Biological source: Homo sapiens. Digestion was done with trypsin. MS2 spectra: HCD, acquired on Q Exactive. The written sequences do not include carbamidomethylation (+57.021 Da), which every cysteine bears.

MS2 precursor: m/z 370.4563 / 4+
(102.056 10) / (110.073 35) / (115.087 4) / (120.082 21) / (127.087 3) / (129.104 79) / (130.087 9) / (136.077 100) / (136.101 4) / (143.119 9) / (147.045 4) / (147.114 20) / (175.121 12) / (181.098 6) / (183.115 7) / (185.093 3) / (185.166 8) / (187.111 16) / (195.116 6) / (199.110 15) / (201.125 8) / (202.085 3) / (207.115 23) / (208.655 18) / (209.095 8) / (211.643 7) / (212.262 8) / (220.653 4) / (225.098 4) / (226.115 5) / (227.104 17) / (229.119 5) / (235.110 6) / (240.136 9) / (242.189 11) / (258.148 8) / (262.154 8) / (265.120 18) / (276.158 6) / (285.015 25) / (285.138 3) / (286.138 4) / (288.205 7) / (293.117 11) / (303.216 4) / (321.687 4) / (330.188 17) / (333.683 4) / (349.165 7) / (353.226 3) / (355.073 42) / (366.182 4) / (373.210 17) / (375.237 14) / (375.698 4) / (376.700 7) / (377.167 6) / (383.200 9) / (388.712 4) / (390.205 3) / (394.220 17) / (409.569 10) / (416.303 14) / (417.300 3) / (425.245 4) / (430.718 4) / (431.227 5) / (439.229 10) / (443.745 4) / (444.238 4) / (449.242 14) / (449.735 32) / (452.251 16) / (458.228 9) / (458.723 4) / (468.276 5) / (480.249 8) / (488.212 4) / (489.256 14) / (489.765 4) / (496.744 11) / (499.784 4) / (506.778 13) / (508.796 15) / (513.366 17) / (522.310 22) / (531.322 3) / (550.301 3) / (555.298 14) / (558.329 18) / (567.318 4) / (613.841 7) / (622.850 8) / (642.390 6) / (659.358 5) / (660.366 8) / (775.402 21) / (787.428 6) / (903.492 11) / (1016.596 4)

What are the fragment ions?
147.114 (y1), 303.216 (y2), 416.303 (y3), 208.655 (y3 2+), 531.322 (y4), 660.366 (y5), 775.402 (y6), 903.492 (y7), 452.251 (y7 2+), 1016.596 (y8), 508.796 (y8 2+), 558.329 (y9 2+), 622.850 (y10 2+), 235.110 (b2), 129.104 (y1-H2O), 130.087 (y1-NH3), 321.687 (y5-H2O 2+), 443.745 (y7-NH3 2+), 499.784 (y8-H2O 2+), 613.841 (y10-H2O 2+), 207.115 (a2), 102.056 (imm E), 136.077 (imm Y)

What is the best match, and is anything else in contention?
AYEVLKDEDLRK (confident)

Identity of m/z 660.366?
m/z 660.366, ion y5, the last 5 residues (EDLRK), charge 1+.

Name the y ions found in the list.
y1, y2, y3, y4, y5, y6, y7, y8, y9 and y10.

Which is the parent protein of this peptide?
DnaJ homolog subfamily C member 10 (DNAJC10, Q8IXB1), residues 83 to 94.

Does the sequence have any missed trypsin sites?
The count is 2, after K6 and R11.